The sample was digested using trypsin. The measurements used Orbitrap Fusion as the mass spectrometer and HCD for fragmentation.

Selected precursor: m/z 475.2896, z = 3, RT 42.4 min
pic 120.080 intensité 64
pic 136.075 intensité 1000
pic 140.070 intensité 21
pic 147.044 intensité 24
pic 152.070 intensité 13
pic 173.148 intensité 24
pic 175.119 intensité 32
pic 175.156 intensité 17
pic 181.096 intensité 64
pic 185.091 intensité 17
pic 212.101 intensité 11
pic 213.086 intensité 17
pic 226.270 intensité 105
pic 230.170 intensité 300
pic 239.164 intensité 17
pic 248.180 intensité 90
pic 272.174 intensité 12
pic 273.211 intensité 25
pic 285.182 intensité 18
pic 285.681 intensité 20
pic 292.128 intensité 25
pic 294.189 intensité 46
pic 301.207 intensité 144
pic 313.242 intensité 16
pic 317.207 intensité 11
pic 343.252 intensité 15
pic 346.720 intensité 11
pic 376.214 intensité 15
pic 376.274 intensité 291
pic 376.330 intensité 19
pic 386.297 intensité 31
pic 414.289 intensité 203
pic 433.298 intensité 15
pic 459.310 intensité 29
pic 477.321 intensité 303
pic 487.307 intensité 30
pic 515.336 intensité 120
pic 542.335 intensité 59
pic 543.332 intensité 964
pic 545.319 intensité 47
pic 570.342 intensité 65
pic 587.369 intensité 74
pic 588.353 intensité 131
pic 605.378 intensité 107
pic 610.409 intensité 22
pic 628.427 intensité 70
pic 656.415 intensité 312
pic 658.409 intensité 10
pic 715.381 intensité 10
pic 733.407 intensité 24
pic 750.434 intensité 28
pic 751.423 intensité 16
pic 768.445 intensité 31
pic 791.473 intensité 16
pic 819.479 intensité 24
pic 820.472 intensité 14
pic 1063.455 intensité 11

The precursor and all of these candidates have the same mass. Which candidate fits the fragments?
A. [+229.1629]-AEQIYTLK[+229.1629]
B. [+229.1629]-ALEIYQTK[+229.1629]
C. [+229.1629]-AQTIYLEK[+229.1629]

Best fit: B
Number of matched b and y ions: 2 for A, 10 for B and 2 for C.

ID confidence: 99%
Annotated peaks:
m/z 136.08: imm(Y)
m/z 230.17: cleaved tag
m/z 239.16: y2^2+
m/z 273.21: a1
m/z 292.13: internal YQ
m/z 294.19: y3-H2O^2+
m/z 301.21: b1
m/z 376.21: y4-NH3^2+
m/z 376.27: y1
m/z 386.30: a2
m/z 414.29: b2
m/z 459.31: y2-H2O
m/z 477.32: y2
m/z 515.34: a3
m/z 543.33: b3
m/z 587.37: y3-H2O
m/z 588.35: y3-NH3
m/z 605.38: y3
m/z 656.42: b4
m/z 750.43: y4-H2O
m/z 768.45: y4
m/z 819.48: b5